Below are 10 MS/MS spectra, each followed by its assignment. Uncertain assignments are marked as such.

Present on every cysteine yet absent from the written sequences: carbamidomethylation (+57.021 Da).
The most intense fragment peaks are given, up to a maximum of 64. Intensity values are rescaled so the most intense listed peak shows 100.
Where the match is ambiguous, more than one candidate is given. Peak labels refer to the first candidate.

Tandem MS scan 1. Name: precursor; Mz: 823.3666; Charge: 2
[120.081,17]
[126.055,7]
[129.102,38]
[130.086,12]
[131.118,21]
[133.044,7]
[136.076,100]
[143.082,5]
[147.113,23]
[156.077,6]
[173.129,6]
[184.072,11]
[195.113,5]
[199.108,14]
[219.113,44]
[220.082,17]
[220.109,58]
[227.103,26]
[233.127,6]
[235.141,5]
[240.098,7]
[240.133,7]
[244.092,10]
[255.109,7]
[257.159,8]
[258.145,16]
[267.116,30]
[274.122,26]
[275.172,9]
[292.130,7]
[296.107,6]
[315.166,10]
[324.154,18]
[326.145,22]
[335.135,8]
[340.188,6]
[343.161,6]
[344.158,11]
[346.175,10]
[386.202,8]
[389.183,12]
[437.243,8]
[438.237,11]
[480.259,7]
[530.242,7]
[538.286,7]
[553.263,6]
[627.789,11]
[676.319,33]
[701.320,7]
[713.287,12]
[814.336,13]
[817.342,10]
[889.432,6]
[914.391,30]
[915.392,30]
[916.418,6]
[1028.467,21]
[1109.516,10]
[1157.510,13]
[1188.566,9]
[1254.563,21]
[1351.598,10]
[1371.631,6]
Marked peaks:
  129.102 y1-18
  130.086 y1-17
  133.044 imm. C(cam)
  136.076 imm. Y
  147.113 y1
  257.159 y2-18
  258.145 y2-17
  267.116 a2
  275.172 y2
  324.154 int PPE
  340.188 int PEL
  438.237 y3
  538.286 int PPELT
  553.263 y4
  627.789 y10(2+)
  676.319 y11(2+)
  713.287 y5
  814.336 y6
  915.392 y7
  1028.467 y8
  1157.510 y9
  1254.563 y10
  1351.598 y11
Best match: YMPPELTTCDYQK
Reliability: 99%
Other contenders: none
Modifications: only the fixed ones
Calculated monoisotopic mass: 1644.7164 Da
Precursor error: +1.4 ppm
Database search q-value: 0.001

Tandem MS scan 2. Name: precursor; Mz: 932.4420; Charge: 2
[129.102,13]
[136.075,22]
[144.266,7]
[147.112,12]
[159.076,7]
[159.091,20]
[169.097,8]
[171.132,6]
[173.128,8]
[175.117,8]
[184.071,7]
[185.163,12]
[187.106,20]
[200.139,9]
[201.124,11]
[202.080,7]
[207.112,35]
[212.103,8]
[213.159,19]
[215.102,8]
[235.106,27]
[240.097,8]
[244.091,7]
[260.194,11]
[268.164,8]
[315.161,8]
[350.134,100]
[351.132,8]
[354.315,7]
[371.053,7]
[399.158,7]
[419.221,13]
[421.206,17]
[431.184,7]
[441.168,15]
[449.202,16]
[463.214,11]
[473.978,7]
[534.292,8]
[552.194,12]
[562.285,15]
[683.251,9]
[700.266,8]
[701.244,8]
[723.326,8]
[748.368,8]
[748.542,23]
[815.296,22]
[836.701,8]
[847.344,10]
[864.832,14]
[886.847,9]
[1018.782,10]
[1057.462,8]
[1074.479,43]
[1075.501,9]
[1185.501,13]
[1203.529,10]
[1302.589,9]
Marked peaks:
  129.102 y1-18
  147.112 y1
  207.112 a2
  235.106 b2
  260.194 y2
  350.134 b3
  421.206 a4
  441.168 int PNDN
  449.202 b4
  534.292 a5
  562.285 b5
  700.266 int PNDNMQ
  748.368 y6
  1057.462 y9-17
  1074.479 y9
  1185.501 y10-18
  1203.529 y10
  1302.589 y11
Best match: SFDVLVEPNDNMQDIK
Reliability: 99%
Other contenders: none
Modifications: none
Calculated monoisotopic mass: 1862.8720 Da
Precursor error: -1.4 ppm
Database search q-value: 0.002

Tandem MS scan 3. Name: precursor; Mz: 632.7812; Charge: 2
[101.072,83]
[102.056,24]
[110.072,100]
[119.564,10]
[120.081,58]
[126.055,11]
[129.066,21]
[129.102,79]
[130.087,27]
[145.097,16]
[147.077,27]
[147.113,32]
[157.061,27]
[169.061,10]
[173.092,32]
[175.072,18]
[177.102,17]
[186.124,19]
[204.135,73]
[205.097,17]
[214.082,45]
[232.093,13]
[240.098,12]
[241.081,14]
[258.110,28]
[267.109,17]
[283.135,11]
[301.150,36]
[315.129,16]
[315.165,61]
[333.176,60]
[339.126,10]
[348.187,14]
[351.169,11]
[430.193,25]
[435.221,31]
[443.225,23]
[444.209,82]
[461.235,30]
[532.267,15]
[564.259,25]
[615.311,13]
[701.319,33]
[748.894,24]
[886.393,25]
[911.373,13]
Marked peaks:
  101.072 imm. Q
  102.056 imm. E
  110.072 imm. H
  120.081 imm. F
  129.102 y1-18
  130.087 y1-17
  147.077 a2
  147.113 y1
  157.061 b2-18
  175.072 b2
  177.102 int GF-28
  186.124 y2-18
  204.135 y2
  205.097 int GF
  214.082 b3-18
  232.093 b3
  267.109 int HE
  348.187 y4
  351.169 y7(2+)
  435.221 y5
  564.259 y6
  701.319 y7
  886.393 y9
Best match: SSGFGQHESGSGK
Reliability: 99%
Other contenders: none
Modifications: none
Calculated monoisotopic mass: 1263.5480 Da
Precursor error: -0.1 ppm
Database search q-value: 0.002

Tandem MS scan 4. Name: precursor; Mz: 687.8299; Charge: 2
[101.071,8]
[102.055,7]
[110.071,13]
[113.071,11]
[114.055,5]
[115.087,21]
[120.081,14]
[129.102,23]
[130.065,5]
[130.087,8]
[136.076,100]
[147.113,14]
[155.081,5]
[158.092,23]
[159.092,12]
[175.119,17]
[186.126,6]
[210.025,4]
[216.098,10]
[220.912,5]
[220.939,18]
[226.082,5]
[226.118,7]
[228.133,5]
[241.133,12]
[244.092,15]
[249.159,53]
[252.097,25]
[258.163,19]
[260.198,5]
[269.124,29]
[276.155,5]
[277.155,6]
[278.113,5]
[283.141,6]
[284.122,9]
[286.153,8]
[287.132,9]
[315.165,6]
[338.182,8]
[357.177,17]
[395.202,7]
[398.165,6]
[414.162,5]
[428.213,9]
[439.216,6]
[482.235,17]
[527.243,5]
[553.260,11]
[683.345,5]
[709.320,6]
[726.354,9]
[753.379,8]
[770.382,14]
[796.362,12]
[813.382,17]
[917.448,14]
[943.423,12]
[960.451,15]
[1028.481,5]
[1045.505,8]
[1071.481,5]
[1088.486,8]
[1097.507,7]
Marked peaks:
  102.055 imm. E
  129.102 y1-18
  130.087 y1-17
  136.076 imm. Y
  147.113 y1
  249.159 a2
  276.155 y2
  277.155 b2
  315.165 int SIN
  439.216 y3
  553.260 y4
  753.379 y6
  1097.507 y9
Best match: YITNESINYEK with an M+1 precursor
Reliability: 80%
Other contenders: none of these (confidence 20%)

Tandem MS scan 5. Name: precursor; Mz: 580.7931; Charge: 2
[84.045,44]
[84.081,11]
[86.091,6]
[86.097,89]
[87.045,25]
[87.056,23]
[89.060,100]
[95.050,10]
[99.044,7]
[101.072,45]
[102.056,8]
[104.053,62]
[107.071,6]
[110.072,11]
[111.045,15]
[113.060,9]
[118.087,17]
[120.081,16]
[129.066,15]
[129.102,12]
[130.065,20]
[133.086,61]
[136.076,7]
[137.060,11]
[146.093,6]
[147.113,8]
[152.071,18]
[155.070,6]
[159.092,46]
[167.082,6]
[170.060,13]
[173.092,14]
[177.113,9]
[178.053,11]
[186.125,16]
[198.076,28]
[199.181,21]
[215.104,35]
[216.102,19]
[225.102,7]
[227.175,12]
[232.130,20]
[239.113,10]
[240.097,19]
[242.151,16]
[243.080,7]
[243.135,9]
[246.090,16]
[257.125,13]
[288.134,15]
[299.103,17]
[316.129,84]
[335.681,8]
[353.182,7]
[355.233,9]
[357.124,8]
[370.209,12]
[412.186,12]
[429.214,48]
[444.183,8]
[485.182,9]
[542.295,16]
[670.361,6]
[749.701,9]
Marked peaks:
  84.045 imm. E-18
  86.097 imm. L/I
  87.056 imm. N
  101.072 imm. Q
  102.056 imm. E
  104.053 imm. M
  118.087 y1
  159.092 imm. W
  215.104 y2-17
  232.130 y2
  288.134 a2
  316.129 b2
  355.233 int LLQ
  370.209 int LQQ
  429.214 b3
  542.295 b4
  670.361 b5
Best match: WELLQQMNV
Reliability: 99%
Other contenders: none
Modifications: none
Calculated monoisotopic mass: 1159.5696 Da
Precursor error: +1.8 ppm
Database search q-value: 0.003

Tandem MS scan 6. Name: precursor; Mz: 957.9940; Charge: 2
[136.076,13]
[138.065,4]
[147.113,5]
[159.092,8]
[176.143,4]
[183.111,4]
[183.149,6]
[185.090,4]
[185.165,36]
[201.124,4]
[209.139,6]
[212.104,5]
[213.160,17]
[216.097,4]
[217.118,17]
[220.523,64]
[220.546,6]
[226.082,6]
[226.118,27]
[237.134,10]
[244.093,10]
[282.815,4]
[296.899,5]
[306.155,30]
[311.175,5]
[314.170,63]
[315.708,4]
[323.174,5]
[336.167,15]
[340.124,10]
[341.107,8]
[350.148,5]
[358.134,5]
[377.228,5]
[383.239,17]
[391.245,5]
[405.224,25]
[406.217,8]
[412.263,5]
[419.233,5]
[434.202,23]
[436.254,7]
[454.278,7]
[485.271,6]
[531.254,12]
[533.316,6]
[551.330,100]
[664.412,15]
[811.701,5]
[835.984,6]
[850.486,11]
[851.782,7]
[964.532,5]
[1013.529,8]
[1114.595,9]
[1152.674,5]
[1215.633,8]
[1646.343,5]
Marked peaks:
  136.076 imm. Y
  147.113 y1
  159.092 imm. W
  185.165 a2
  213.160 b2
  306.155 int PAH
  340.124 int ENN-18
  358.134 int ENN
  383.239 y3
  405.224 int PAHV
  454.278 y4
  551.330 y5
  664.412 y6
  850.486 y7
  1114.595 y9
Best match: LVENNETTYWIPAHVK with an M+1 precursor
Reliability: 98%
Other contenders: none
Modifications: none
Calculated monoisotopic mass: 1912.9683 Da
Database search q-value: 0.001

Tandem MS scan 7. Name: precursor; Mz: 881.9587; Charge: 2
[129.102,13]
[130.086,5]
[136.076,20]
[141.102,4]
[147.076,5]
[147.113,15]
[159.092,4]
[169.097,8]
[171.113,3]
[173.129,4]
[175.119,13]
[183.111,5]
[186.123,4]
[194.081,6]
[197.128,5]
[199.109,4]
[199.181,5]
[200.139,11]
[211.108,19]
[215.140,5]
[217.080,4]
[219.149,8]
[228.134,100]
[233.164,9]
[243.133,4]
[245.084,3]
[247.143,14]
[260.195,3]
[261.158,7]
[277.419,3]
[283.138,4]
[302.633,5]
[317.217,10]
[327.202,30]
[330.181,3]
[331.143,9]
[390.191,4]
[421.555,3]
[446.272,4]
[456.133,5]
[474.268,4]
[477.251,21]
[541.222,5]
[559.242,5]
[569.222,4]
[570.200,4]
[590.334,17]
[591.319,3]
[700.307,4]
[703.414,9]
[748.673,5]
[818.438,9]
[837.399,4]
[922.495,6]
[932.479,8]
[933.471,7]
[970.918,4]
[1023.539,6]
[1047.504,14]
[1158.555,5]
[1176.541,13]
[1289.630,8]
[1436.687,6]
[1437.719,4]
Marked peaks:
  129.102 y1-18
  130.086 y1-17
  147.113 y1
  171.113 int GL
  200.139 a2
  211.108 b2-17
  215.140 int IE-28
  219.149 int VF-28
  228.134 b2
  233.164 int FI-28
  243.133 int IE
  247.143 int VF
  260.195 y2
  261.158 int FI
  317.217 y3
  327.202 b3
  331.143 int LCG
  446.272 a4
  474.268 b4
  477.251 y4
  590.334 y5
  703.414 y6
  818.438 y7
  932.479 y8
  1047.504 y9
  1158.555 y10-18
  1176.541 y10
  1289.630 y11
  1436.687 y12
Best match: VQVFIEN[+0.9840]NDILCGLK
Reliability: 65%
Other contenders: VQVFIENN[+0.9840]DILCGLK (confidence 35%)
The fragments leave the site open.

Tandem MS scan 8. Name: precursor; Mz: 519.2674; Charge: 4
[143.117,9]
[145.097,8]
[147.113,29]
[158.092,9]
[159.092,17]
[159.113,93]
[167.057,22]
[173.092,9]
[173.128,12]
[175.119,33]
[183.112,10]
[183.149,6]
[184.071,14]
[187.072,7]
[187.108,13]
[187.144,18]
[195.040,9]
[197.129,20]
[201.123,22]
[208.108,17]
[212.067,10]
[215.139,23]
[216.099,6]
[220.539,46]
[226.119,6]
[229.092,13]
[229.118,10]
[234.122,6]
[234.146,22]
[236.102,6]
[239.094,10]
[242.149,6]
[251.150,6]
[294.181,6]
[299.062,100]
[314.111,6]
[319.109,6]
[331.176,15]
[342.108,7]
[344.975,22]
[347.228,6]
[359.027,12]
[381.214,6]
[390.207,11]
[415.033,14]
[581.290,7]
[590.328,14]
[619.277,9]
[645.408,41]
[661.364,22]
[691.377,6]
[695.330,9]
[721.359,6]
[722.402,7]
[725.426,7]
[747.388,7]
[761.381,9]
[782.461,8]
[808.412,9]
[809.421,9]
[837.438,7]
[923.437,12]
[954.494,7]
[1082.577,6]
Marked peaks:
  147.113 y1
  159.113 a2
  187.108 b2
  234.146 y2
  347.228 y3
  691.377 y12(2+)
  725.426 y6
  747.388 y13-17(2+)
  954.494 y8
  1082.577 y9
Best match: SVNNFEGELKNDHLQISK with an M+2 precursor
Reliability: 85%
Other contenders: none of these (confidence 15%)
Modifications: none
Calculated monoisotopic mass: 2071.0334 Da
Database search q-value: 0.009

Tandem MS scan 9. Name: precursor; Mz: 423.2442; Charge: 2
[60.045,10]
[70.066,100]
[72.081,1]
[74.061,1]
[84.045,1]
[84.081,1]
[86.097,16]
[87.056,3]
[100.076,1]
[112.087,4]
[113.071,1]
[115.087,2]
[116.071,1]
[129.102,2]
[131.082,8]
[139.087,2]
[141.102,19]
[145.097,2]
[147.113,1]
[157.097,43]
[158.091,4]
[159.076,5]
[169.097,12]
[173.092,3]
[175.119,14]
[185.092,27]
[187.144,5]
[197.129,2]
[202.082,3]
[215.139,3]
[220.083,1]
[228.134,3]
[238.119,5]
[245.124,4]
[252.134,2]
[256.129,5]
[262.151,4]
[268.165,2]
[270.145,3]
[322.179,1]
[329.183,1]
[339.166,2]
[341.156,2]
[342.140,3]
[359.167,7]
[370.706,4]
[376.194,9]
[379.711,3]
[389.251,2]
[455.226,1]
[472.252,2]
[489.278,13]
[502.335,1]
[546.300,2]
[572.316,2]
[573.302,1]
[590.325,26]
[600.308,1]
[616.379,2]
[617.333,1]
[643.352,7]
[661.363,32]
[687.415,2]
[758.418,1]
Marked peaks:
  60.045 a1
  74.061 imm. T
  86.097 imm. L/I
  87.056 imm. N
  112.087 imm. R-17
  131.082 a2
  158.091 y1-17
  159.076 b2
  175.119 y1
  389.251 y3
  502.335 y4
  616.379 y5
  687.415 y6
Best match: SAANITLR
Reliability: 80%
Other contenders: none of these (confidence 20%)

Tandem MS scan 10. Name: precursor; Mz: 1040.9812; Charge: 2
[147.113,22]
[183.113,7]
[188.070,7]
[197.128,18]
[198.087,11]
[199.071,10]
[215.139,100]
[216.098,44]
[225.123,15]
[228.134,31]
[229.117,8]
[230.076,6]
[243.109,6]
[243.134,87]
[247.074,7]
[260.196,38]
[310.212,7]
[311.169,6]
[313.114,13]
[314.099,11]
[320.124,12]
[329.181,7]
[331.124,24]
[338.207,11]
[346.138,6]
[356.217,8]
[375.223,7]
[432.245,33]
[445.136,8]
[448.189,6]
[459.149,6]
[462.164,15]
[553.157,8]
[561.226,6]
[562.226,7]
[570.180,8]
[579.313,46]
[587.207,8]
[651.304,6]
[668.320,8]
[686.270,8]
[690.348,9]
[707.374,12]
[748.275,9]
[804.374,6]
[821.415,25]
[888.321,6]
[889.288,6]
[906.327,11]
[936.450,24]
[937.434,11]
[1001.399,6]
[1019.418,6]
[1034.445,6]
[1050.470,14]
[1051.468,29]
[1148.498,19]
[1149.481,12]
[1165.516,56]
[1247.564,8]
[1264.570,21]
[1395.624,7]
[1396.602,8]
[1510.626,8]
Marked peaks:
  147.113 y1
  198.087 int NT-18
  215.139 a2
  216.098 int NT
  225.123 b2-18
  228.134 int IN
  229.117 int DL
  230.076 int NN[+0.9840]
  243.109 int NQ
  243.134 b2
  247.074 int DM
  260.196 y2
  311.169 int INT-18
  313.114 int NTD-18
  320.124 int FGD
  329.181 int INT
  331.124 int NTD
  338.207 b3-18
  356.217 b3
  375.223 y3
  432.245 y4
  459.149 int NN[+0.9840]DN
  462.164 int NTDM
  579.313 y5
  668.320 b6-18
  690.348 y6-17
  707.374 y6
  821.415 y7
  936.450 y8
  1034.445 y9-17
  1051.468 y9
  1148.498 y10-17
  1165.516 y10
  1247.564 y11-17
  1264.570 y11
  1395.624 y12
  1510.626 y13
Best match: ELINTDMVNN[+0.9840]DNQFGDLK
Reliability: 90%
Other contenders: ELINTDMVN[+0.9840]NDNQFGDLK (confidence 5%)
The fragments leave the site open.
Modifications: deamidation on N10
Calculated monoisotopic mass: 2079.9419 Da
Precursor error: +2.9 ppm
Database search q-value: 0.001

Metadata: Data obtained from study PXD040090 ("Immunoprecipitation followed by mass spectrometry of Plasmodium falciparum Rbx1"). The sample was obtained from Plasmodium falciparum 3D7. The sample: genotype: episomal PfRbx1-myc expression; treatment: Myc-Trap immunoprecipitation; extract: anti-Myc immunoprecipitate eluate. Proteolysis was carried out with trypsin. Instrument and fragmentation method: Q Exactive HF, HCD.